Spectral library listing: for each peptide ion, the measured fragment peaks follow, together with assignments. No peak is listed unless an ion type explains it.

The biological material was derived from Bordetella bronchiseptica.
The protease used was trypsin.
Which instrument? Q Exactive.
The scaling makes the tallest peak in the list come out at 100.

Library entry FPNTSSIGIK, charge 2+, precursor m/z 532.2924
> 120.081|66 [immonium F]
> 129.103|100 [y1-H2O]
> 130.087|55 [y1-NH3]
> 147.113|83 [y1]
> 217.133|11 [a2]
> 240.135|17 [internal SIG-H2O]
> 245.129|6 [b2]
> 258.145|21 [internal SIG]
> 260.196|3 [y2]
> 313.151|3 [internal PNT]
> 317.218|13 [y3]
> 430.303|4 [y4]
> 450.246|5 [y9-NH3²⁺]
> 458.761|7 [y9²⁺]
> 517.336|6 [y5]
> 604.364|8 [y6]
> 705.416|18 [y7]
> 801.450|3 [y8-H2O]
> 802.428|6 [y8-NH3]
> 819.458|27 [y8]
> 916.505|7 [y9]
Confidence in the match: 0.99

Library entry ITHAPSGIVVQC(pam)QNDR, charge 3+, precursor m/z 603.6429
> 101.071|29 [immonium Q]
> 110.072|89 [immonium H]
> 112.087|23 [immonium R-NH3]
> 158.092|13 [y1-NH3]
> 175.119|100 [y1]
> 197.128|47 [b2-H2O]
> 215.139|14 [b2]
> 352.197|22 [b3]
> 355.198|13 [internal PSGI]
> 423.236|34 [b4]
> 532.248|22 [y4]
> 664.344|22 [b7]
> 706.293|56 [y5]
> 777.429|52 [b8]
> 817.326|17 [y6-NH3]
> 834.355|47 [y6]
> 876.487|24 [b9]
> 933.416|25 [y7]
Confidence in the match: 0.90

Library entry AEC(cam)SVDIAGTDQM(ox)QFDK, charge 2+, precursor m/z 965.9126
> 102.055|13 [immonium E]
> 120.081|16 [immonium F]
> 129.103|72 [y1-H2O]
> 130.086|17 [y1-NH3]
> 133.043|100 [immonium C(cam)]
> 147.113|36 [y1]
> 173.092|35 [a2]
> 201.087|61 [b2]
> 262.141|21 [y2]
> 300.156|19 [internal DIA]
> 302.135|18 [internal SVD]
> 329.127|33 [internal C(cam)SV-H2O]
> 347.139|14 [internal C(cam)SV]
> 361.118|35 [b3]
> 462.165|52 [internal C(cam)SVD]
> 520.239|13 [y4-NH3]
> 537.268|20 [y4]
> 662.250|32 [b6]
> 684.301|25 [y5]
> 748.364|17 [y6-CH4SO]
> 795.338|14 [y6-NH3]
> 1021.457|35 [y9-CH4SO]
> 1085.460|45 [y9]
> 1156.489|51 [y10]
> 1269.582|17 [y11]
> 1320.605|16 [y12-CH4SO]
> 1384.616|34 [y12]
Confidence in the match: 0.99